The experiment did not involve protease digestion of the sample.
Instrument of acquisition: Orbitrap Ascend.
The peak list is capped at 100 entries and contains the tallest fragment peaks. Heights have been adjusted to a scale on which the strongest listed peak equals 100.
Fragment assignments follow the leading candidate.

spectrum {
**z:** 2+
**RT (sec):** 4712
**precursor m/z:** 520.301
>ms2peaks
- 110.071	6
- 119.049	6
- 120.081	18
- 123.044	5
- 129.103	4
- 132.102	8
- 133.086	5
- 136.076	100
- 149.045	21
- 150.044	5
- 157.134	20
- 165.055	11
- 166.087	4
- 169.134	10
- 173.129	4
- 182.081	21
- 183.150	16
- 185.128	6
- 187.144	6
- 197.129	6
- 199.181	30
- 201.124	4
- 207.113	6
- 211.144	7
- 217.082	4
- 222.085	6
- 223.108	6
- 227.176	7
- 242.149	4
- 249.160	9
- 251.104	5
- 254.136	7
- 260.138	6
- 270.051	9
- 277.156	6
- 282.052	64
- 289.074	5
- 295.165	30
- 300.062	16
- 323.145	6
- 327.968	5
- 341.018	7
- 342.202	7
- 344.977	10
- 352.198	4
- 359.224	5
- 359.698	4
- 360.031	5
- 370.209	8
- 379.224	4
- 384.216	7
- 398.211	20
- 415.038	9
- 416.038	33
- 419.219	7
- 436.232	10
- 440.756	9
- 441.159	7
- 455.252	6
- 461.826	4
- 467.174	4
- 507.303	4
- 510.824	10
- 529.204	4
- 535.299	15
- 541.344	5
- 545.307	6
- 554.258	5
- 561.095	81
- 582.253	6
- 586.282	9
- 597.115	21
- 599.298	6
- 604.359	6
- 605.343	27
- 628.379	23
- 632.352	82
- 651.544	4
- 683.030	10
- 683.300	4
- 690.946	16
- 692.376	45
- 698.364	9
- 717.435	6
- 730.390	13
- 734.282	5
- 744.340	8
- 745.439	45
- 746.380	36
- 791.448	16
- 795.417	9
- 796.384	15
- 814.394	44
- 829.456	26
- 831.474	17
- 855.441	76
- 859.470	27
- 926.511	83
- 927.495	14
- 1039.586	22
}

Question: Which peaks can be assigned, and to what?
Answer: 110.071: imm H | 132.102: y1 | 136.076: imm Y | 183.150: a2 | 211.144: b2 | 277.156: y2-H2O | 295.165: y2 | 323.145: int. GQH | 436.232: int. GQHI | 545.307: y4 | 604.359: a6 | 632.352: b6 | 730.390: y6 | 745.439: b7 | 829.456: y7 | 926.511: y8

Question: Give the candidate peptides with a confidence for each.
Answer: LPVGQHIYL
Match confidence: 99%
Could also be: -

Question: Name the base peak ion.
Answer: m/z: 136.076 | Ion: imm Y | Description: the immonium ion of tyrosine

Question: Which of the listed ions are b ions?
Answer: b2, b6 and b7.